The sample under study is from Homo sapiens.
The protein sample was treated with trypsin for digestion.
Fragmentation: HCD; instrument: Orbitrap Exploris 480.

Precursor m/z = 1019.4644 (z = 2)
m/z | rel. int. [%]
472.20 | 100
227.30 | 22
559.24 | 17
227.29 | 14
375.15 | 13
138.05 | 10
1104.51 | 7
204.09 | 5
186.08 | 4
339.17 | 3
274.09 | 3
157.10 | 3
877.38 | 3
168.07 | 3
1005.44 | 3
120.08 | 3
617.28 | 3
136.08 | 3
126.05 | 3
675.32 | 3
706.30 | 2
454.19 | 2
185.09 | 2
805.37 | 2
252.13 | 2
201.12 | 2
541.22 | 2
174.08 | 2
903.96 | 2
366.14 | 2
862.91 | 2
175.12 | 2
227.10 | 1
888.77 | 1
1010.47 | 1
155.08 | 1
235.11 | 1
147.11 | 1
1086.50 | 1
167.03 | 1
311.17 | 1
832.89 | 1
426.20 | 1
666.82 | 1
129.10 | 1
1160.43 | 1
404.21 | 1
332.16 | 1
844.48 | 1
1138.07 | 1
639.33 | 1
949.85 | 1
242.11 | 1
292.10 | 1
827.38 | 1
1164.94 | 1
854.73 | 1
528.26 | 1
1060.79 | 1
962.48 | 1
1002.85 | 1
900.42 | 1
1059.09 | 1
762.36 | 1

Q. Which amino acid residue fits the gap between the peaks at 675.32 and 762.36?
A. The gap equals 87.04 and corresponds to serine (S), which has a residue mass of 87.03.

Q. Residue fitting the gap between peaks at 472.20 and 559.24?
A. Delta = 87.04; match: serine (S) (residue mass 87.03).

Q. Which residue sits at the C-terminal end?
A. That is aspartate (D).

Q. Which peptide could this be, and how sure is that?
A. YGGLHFSDQVEVFSPPGSD
Confidence: 0.99

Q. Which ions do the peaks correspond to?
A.
  120.08 imm F
  136.08 imm Y
  155.08 int(PG)
  157.10 int(SP-CO)
  185.09 int(SP)
  235.11 int(FS)
  242.11 int(PGS)
  252.13 int(PPG)
  332.16 int(FSP)
  339.17 int(SPPG)
  375.15 y4
  454.19 y5-H2O
  472.20 y5
  528.26 b5
  541.22 y6-H2O
  559.24 y6
  617.28 b11++
  666.82 b12++
  675.32 b6
  706.30 y7
  762.36 b7
  805.37 y8
  877.38 b8
  900.42 b17-H2O++
  1005.44 b9
  1086.50 b10-H2O
  1104.51 b10

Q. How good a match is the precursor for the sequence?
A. From the calculated m/z, 1019.4631, an error of +1.3 ppm follows.

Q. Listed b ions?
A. b5, b6, b7, b8, b9, b10, b11 and b12.

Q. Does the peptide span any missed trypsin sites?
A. None were missed.